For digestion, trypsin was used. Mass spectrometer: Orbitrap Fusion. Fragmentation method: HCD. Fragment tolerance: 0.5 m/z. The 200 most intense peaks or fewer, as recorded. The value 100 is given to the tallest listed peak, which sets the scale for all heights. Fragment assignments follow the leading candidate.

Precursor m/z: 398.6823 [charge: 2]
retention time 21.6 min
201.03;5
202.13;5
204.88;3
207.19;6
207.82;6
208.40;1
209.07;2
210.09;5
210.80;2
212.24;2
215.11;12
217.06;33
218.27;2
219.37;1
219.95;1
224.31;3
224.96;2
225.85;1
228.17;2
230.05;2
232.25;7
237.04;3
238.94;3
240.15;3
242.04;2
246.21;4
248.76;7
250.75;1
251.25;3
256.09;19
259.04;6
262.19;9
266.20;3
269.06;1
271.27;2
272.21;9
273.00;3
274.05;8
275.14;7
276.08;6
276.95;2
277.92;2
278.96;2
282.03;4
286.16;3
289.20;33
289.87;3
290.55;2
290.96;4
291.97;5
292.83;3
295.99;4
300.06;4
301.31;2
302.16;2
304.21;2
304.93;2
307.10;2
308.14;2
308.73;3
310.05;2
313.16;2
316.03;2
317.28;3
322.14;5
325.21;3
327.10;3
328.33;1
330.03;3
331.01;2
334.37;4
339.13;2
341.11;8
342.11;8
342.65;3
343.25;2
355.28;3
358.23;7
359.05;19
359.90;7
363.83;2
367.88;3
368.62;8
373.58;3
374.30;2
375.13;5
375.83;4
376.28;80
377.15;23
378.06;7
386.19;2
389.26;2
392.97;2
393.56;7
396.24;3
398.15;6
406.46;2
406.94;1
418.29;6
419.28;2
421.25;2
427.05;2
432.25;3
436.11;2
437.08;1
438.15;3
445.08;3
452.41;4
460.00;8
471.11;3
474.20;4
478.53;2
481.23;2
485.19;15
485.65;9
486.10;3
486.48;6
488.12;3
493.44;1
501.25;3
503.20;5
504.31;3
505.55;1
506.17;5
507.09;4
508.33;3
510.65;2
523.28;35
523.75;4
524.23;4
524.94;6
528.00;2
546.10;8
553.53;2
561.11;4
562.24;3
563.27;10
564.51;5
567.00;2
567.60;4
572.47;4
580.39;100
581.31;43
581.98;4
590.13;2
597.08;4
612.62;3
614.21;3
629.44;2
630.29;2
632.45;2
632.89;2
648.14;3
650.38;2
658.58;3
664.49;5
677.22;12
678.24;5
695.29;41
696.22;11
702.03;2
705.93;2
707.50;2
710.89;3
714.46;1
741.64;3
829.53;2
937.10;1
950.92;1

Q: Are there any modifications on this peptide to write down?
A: None.

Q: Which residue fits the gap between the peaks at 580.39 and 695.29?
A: The step is 114.90; aspartate (D) has residue mass 115.03 and matches it.

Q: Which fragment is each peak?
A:
232.25	y2 +GR
289.20	y3 +G
376.28	y4 +S
523.28	y5 +F
262.19	y5^2
580.39	y6 +G
695.29	y7 +D
217.06	b2 +TD
274.05	b3 +G
421.25	b4 +F
215.11	y2-NH3
272.21	y3-NH3
358.23	y4-H2O
563.27	y6-NH3
256.09	b3-H2O
377.15	y4 iso1
581.31	y6 iso1
696.22	y7 iso1

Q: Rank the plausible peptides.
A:
1) TDGFSGGR 0.99

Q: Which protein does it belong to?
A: Calcium sensing receptor, chloroplastic (CAS, Q9FN48), residues 334 to 341 (shared; other genes: 2).

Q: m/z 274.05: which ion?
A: You are looking at b3 at m/z 274.05, which corresponds to the first 3 residues (TDG), charge 1+.